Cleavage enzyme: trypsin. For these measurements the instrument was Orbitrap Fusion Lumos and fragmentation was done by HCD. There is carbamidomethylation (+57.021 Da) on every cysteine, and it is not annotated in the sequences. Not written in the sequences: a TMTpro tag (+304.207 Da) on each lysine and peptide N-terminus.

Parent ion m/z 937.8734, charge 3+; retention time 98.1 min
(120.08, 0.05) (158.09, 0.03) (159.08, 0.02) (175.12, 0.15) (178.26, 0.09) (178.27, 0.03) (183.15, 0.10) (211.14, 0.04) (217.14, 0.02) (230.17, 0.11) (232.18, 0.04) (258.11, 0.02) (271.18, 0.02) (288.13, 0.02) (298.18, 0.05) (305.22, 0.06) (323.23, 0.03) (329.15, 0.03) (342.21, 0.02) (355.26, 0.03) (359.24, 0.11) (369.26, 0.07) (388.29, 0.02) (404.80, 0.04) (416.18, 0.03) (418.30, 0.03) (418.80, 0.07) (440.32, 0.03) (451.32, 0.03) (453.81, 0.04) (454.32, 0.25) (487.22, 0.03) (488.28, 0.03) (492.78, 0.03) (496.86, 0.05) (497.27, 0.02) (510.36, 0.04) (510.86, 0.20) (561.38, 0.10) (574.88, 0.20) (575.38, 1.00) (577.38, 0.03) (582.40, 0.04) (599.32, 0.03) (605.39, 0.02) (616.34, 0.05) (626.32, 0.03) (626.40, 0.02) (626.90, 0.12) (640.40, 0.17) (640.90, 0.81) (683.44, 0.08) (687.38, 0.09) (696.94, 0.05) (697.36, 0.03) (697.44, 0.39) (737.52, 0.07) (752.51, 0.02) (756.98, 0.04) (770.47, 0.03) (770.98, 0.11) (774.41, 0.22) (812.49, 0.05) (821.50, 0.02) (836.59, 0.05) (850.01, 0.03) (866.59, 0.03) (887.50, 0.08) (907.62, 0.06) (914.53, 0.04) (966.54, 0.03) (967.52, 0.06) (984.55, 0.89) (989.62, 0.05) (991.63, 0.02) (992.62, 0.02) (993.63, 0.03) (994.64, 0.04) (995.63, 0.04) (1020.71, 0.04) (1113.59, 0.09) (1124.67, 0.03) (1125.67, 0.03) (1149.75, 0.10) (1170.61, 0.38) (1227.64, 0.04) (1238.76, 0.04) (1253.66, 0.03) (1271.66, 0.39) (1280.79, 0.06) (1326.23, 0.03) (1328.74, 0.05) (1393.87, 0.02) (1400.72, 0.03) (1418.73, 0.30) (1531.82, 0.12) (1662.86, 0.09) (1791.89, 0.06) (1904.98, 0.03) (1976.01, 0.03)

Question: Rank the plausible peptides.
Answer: KVALEMLFTGEPISAQEALR (confidence 0.99)

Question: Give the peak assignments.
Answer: 120.08 (immonium F); 158.09 (y1-NH3); 159.08 (int TG); 175.12 (y1); 183.15 (int PI-CO); 211.14 (int PI); 258.11 (int QE); 271.18 (y2-NH3); 298.18 (int PIS); 305.22 (cleaved tag); 329.15 (int AQE); 342.21 (y3-NH3); 359.24 (y3); 369.26 (b1(2+)); 416.18 (int SAQE); 418.80 (b2(2+)); 454.32 (b3(2+)); 488.28 (y4); 492.78 (y9(2+)); 497.27 (int PISAQ); 510.86 (b4(2+)); 575.38 (b5(2+)); 599.32 (y5-NH3); 616.34 (y5); 626.32 (int PISAQE); 640.90 (b6(2+)); 687.38 (y6); 697.44 (b7(2+)); 737.52 (b1); 770.98 (b8(2+)); 774.41 (y7); 812.49 (b9-H2O(2+)); 821.50 (b9(2+)); 836.59 (b2); 850.01 (b10(2+)); 887.50 (y8); 907.62 (b3); 914.53 (b11(2+)); 966.54 (y9-H2O); 967.52 (y9-NH3); 984.55 (y9); 1020.71 (b4); 1113.59 (y10); 1149.75 (b5); 1170.61 (y11); 1253.66 (y12-H2O); 1271.66 (y12); 1280.79 (b6); 1393.87 (b7); 1400.72 (y13-H2O); 1418.73 (y13); 1531.82 (y14); 1662.86 (y15); 1791.89 (y16); 1904.98 (y17); 1976.01 (y18)

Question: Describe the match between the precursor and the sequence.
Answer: Expected m/z 937.8693; deviation +4.3 ppm.

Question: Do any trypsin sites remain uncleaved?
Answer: missed=1; after K1.

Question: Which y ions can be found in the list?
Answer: y1, y3, y4, y5, y6, y7, y8, y9, y10, y11, y12, y13, y14, y15, y16, y17 and y18.

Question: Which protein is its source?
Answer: Enoyl-CoA hydratase domain-containing protein 3, mitochondrial (Echdc3, Q9D7J9), residues 197 to 216.